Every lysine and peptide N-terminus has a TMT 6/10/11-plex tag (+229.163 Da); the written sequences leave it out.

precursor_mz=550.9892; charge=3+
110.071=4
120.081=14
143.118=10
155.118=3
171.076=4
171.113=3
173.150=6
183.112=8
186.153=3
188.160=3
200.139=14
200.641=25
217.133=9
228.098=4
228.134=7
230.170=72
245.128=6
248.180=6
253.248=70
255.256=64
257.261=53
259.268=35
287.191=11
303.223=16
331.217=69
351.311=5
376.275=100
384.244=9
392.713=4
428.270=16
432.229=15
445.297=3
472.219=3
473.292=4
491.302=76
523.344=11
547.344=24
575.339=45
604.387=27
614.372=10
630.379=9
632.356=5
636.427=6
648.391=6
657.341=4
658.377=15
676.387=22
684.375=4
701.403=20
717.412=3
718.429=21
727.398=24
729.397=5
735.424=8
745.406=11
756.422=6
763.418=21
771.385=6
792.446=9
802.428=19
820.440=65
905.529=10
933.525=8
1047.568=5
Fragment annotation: [(376.275, "y1 +K"), (491.302, "y2 +D"), (604.387, "y3 +L"), (718.429, "y4 +N"), (331.217, "b1 +T"), (428.270, "b2 +P"), (575.339, "b3 +F"), (676.387, "b4 +T"), (763.418, "b5 +S"), (820.440, "b6 +G"), (933.525, "b7 +L"), (1047.568, "b8 +N"), (473.292, "y2-H2O"), (701.403, "y4-NH3"), (658.377, "b4-H2O"), (745.406, "b5-H2O"), (802.428, "b6-H2O"), (303.223, "a1"), (547.344, "a3"), (648.391, "a4"), (735.424, "a5"), (792.446, "a6"), (905.529, "a7"), (143.118, "GL-CO internal"), (171.113, "GL internal"), (200.139, "LN-CO internal"), (217.133, "PF-CO internal"), (228.134, "LN internal"), (245.128, "PF internal"), (120.081, "Imm-F"), (230.170, "whole tag")]
Putative peptide: TPFTSGLNLDK
P(correct): 99%
Next best: none
Mods: only the fixed ones
Molecular formula: C69[13C]8H125N15[15N]2O22
Bond coverage: 10 of 10
Source protein: Dihydrolipoyl dehydrogenase, mitochondrial (LPD, P31023)
Residues: 309-319
Organism: Pisum sativum
Residues whose order the peaks leave open: none

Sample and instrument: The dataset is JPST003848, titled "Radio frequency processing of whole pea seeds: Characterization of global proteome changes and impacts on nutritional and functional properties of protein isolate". Sample from Lathyrus oleraceus subsp. oleraceus. Conditions of this sample: material: seed protein isolate. The peptides result from digestion with trypsin. MS instrument: Q Exactive.